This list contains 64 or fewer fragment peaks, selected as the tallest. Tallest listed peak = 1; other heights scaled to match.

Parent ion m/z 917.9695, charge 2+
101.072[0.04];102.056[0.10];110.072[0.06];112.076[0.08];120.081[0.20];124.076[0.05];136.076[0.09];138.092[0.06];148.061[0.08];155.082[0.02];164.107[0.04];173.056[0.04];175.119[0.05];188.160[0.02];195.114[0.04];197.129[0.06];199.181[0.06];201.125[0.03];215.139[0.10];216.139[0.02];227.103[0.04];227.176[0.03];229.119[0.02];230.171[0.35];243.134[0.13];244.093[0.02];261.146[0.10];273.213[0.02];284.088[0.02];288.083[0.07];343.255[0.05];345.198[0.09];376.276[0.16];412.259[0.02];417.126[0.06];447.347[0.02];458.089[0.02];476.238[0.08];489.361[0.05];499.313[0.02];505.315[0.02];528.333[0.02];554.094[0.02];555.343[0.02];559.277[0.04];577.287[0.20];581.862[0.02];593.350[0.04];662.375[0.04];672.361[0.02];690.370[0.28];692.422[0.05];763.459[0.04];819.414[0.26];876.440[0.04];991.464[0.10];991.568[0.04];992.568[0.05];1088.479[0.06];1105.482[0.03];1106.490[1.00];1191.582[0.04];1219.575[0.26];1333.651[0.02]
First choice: [TMT6plex]-DMTLEGDDLILEIE
Confidence: 0.99
Mods: a TMT 6/10/11-plex tag on the N-terminus | Elemental formula: C76[13C]4H132N15[15N]O30S | Precursor mass error: +6.8 ppm | Share of listed intensity explained: 70% | Backbone bonds with an ion: 11 of 13 | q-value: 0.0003
Marked peaks: b8 = 1106.490, intact tag = 230.171, b4 = 690.370, b9 = 1219.575, b5 = 819.414, b3 = 577.287, y2-H2O = 243.134, immonium E = 102.056, b7 = 991.464, int TL = 215.139, y2 = 261.146, b1 = 345.198, b2 = 476.238, y1 = 148.061, int GDD = 288.083, b8-H2O = 1088.479, int LI-CO = 199.181, int TL-H2O = 197.129, int EGDD = 417.126, b3-H2O = 559.277, a4 = 662.375, b6 = 876.440, int GD = 173.056, a9 = 1191.582, int LI = 227.176, int DL-CO = 201.125, int DL = 229.119, b4-H2O = 672.361

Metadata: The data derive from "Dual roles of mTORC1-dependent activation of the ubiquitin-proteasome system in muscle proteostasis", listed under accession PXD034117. The sample material stems from Mus musculus. Sample details: material: skeletal muscle. The digestion used trypsin. Run on Q Exactive HF.